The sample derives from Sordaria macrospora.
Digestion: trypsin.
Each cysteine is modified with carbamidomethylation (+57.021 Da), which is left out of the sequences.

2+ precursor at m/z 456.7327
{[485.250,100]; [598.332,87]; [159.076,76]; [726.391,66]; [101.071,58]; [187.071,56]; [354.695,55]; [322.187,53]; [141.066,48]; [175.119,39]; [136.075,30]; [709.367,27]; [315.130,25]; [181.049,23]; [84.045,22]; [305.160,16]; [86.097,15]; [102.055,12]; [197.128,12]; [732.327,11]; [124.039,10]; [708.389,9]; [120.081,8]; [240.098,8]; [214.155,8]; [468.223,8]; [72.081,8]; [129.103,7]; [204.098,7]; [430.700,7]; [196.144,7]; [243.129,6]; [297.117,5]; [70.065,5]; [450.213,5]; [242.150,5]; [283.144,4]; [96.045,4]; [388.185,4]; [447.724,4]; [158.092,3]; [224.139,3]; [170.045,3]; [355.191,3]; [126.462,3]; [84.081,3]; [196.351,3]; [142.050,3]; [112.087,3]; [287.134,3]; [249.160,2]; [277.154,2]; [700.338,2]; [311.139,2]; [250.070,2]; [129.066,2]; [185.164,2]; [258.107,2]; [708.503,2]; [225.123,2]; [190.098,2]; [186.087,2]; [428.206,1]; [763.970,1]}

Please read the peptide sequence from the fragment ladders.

The precursor at m/z 456.7327 with charge 2+ has a neutral mass of 911.451 Da.

y series | from C-terminus | start H2O + H+ (19.018):
y1 175.119: +156.101 = R
y2 322.187: +147.068 = F
y3 485.250: +163.063 = Y
y4 598.332: +113.082 = L/I
y5 726.391: +128.059 = Q
From the final y ion to the whole peptide (MH+): 186.07 = a gap that fits W, or A + D, or E + G (order open)

Here is the b series, read from the N-terminus and starting from a proton (1.007):
b ion 187.071: +186.064 = a gap that fits W, or A + D, or E + G (order open)
b ion 315.130: +128.059 = Q

These steps get as far as [186.064 Da]QLYFR, leaving the gaps open. Any L could be I.

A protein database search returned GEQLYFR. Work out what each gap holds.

The gap of 186.064 is GE, calculated 186.064.
Total: 911.450 Da calculated, 911.451 Da from the precursor.

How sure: confident
Matched peaks: 175.119 y1; 322.187 y2; 485.250 y3; 598.332 y4; 726.391 y5; 187.071 b2; 315.130 b3; 158.092 y1-NH3; 305.160 y2-NH3; 468.223 y3-NH3; 709.367 y5-NH3; 297.117 b3-H2O; 159.076 a2; 287.134 a3; 447.724 parent-H2O++; 214.155 int QL-CO; 240.098 int EQ-H2O; 242.150 int QL; 249.160 int LY-CO; 258.107 int EQ; 277.154 int LY; 283.144 int YF-CO; 311.139 int YF; 84.045 E-H2O immonium; 86.097 L/I immonium; 101.071 Q immonium; 102.055 E immonium; 112.087 R-NH3 immonium; 120.081 F immonium; 136.075 Y immonium